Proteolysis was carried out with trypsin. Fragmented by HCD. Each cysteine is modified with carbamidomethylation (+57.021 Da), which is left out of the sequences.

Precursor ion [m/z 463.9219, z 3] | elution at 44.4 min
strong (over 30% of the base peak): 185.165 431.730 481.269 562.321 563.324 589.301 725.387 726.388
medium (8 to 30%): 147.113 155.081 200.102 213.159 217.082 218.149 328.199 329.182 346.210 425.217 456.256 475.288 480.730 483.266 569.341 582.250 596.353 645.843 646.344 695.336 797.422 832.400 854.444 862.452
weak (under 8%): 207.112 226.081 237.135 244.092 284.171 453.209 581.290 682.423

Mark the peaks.
147.113	y1 +K
218.149	y2 +A
346.210	y3 +Q
483.266	y4 +H
596.353	y5 +I
725.387	y6 +E
862.452	y7 +H
431.730	y7++
481.269	y8++ +V
589.301	y10++ +TD
645.843	y11++ +I
213.159	b2 +VI
328.199	y3-H2O
329.182	y3-NH3
185.165	a2
200.102	int QA
217.082	int TD
237.135	int VH
453.209	int TDVH
646.344	y11++ iso1

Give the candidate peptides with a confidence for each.
VITDVHEIHQAK - confident

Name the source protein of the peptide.
2-dehydro-3-deoxyphosphooctonate aldolase (kdsA, P61653, Bdellovibrio bacteriovorus), residues 96 to 107.

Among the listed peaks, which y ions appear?
y1, y2, y3, y4, y5, y6, y7, y8, y10 and y11.

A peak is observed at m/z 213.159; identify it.
Peak m/z 213.159 -> b2: the first 2 residues (VI), charge 1+.

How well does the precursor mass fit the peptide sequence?
The calculated m/z is 463.9210, so the error is +1.9 ppm.